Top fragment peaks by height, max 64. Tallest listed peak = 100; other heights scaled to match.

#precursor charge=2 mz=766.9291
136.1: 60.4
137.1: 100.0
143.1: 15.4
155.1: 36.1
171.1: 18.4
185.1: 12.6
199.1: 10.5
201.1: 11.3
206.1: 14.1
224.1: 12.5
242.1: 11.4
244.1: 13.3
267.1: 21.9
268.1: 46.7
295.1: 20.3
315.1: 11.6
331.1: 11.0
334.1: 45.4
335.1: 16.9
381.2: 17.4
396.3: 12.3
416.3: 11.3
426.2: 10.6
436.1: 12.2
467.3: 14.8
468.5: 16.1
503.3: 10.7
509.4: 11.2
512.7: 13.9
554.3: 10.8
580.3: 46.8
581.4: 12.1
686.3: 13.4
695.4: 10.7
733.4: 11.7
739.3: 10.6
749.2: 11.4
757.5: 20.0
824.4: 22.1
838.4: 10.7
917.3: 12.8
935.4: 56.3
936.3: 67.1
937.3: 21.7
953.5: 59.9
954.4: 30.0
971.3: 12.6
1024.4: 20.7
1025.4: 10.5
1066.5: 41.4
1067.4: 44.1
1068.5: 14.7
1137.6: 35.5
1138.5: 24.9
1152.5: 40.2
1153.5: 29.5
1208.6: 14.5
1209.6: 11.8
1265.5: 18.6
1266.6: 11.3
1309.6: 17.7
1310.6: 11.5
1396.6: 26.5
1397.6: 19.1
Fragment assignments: y1 +K[Label:13C(6)15N(2)] = 155.1; y2 +L = 268.1; y3 +I = 381.2; y4 +Q = 509.4; y6 +DA = 695.4; y7 +E = 824.4; y8 +E = 953.5; y9 +L = 1066.5; y10 +A = 1137.6; y11 +A = 1208.6; y12 +T = 1309.6; y13 +S = 1396.6; b2 +K[Label:13C(6)15N(2)]S = 224.1; b4 +TA = 396.3; b5 +A = 467.3; b8 +LEE = 838.4; b10 +DA = 1024.4; b10^2 = 512.7; b11 +Q = 1152.5; b12 +I = 1265.5; y1-H2O = 137.1; b2-H2O = 206.1; b9-H2O = 935.4; y5 or b6 = 580.3; y8+i = 954.4; b10+i = 1025.4; y10+i = 1138.5; b11+i = 1153.5; y11+i = 1209.6; b12+i = 1266.6; y12+i = 1310.6; y13+i = 1397.6
Peptide call: K[Label:13C(6)15N(2)]STAALEEDAQILK[Label:13C(6)15N(2)] - 99%
Modifications: a heavy SILAC label on K1 and a heavy SILAC label on K14
Elemental formula: C53[13C]12H113N13[15N]4O24
Precursor mass error: +0.5 ppm
Intensity explained: 58%

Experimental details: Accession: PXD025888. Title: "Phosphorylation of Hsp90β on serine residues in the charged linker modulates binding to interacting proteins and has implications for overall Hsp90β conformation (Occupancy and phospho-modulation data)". The sample was sourced from Homo sapiens. Acquisition was done on Orbitrap Fusion. MS2 resolution: low (0.5 m/z tolerance).